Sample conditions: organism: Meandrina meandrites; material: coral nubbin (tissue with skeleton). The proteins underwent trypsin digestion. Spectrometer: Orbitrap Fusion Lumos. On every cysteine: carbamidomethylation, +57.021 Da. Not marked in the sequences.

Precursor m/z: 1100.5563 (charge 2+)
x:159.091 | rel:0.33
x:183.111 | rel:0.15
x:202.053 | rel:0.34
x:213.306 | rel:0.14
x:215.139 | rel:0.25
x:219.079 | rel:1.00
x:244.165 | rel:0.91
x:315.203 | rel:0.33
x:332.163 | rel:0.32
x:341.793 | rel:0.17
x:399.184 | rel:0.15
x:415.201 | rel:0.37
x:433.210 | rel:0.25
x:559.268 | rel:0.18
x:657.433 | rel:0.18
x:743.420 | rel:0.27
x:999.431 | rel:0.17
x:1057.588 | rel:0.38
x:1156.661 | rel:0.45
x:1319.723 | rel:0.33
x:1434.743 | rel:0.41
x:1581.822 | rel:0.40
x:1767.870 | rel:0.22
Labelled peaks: 244.165 [y2], 315.203 [y3], 743.420 [y7], 1057.588 [y10], 1156.661 [y11], 1319.723 [y12], 1434.743 [y13], 1581.822 [y14], 1767.870 [y15], 219.079 [b2], 332.163 [b3], 433.210 [b4], 415.201 [b4-H2O], 215.139 [int. LT], 159.091 [imm. W]
Likeliest peptide: AM(+15.99)LTWFDYVNTVLSDLAPK (99%)
PTMs: oxidation on M2
Monoisotopic mass: 2199.0922 Da
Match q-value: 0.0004
Order not fixed by the main ion series: A1-M2, N10-V12, L13-L16, P18-K19